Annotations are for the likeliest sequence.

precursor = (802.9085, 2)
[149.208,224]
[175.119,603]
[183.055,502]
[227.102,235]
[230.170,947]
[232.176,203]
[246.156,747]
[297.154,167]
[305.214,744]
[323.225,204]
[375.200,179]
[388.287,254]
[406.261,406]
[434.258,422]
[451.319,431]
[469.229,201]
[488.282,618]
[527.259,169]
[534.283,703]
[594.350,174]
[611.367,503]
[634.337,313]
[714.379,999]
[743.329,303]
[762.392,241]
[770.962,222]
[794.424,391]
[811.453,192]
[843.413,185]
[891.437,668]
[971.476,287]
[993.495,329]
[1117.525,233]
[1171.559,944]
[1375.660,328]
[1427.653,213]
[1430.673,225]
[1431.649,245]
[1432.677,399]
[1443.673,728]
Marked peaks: 714.38 [y6]; 1171.56 [y10]; 246.16 [y2]; 305.21 [whole tag]; 891.44 [b5]; 488.28 [y4]; 175.12 [y1]; 434.26 [b1]; 406.26 [a1]; 634.34 [b3]; 971.48 [y8]; 762.39 [b4]; 227.10 [int. EP]; 1117.53 [b7]; 469.23 [int. EPEL]; 843.41 [y7]; 375.20 [y3]
Candidate peptides:
1. (tmtpro)-EAEQEPELEAR (0.99)
Modifications: a TMTpro tag on the N-terminus
Chemical formula: C61[13C]7H110N16[15N]2O26
Calculated mass: 1603.8014 Da
Precursor mass error: +0.6 ppm
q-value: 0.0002
Stretches of unproven order: A2-E3, P6-E7

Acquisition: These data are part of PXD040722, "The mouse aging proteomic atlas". The sample was sourced from Mus musculus. The sample: strain: C57BL/6J; genotype: wild type; mixed in run: ages 6, 15, 24 and 30 months. The sample was digested using trypsin. The spectra were recorded on Orbitrap Fusion Lumos.